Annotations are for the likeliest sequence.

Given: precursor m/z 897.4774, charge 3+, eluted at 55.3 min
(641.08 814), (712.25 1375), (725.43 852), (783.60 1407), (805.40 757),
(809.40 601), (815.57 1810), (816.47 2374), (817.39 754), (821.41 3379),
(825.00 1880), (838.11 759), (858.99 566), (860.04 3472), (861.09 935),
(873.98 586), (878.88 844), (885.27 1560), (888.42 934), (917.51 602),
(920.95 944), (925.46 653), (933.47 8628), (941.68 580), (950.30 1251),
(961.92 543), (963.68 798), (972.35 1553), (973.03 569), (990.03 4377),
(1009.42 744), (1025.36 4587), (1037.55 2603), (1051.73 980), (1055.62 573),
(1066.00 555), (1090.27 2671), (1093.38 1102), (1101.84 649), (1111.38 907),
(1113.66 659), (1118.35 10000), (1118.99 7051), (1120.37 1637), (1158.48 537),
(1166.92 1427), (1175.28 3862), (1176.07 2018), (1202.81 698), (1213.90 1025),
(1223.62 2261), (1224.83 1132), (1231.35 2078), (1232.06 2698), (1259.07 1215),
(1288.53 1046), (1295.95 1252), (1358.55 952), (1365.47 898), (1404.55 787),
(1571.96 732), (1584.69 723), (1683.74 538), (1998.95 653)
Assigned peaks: y13 = 1404.55, y15++ +NL = 816.47, y17++ +FS = 933.47, y18++ +L = 990.03, y19++ +A = 1025.36, y20++ +E = 1090.27, y21++ +G = 1118.35, y22++ +I = 1175.28, y22+++ = 783.60, y23++ +L = 1232.06, y23+++ = 821.41, y24++ +E = 1295.95, b6 = 641.08, b7 +A = 712.25, b8 +L = 825.00, b9 +F = 972.35, b19-H2O++ = 950.30, y7 or y16++ = 860.04
Peptide matches:
  VELIGEALFSNLADVSDGSVELERK - confident
Formula: C117H192N30O42 | Mass error: +10.9 ppm | Protein: Glycosidase (C8U37_104101, A0A2T5INQ6) | Protein positions: 556-580 | Precursor neutral mass: 2689.410 Da

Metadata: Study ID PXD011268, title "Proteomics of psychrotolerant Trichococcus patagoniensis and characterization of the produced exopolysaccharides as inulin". Origin (species): Trichococcus patagoniensis. Conditions of this sample: strain: DSM 18806T; material: cells; treatment: growth at 0 °C; extract: French press lysate, in-gel tryptic digest; fraction: gel slice b. Protein cleavage by trypsin. Mass spectrometer LTQ Orbitrap, fragmentation CID. The fragment scans are low resolution (about ±0.5 m/z).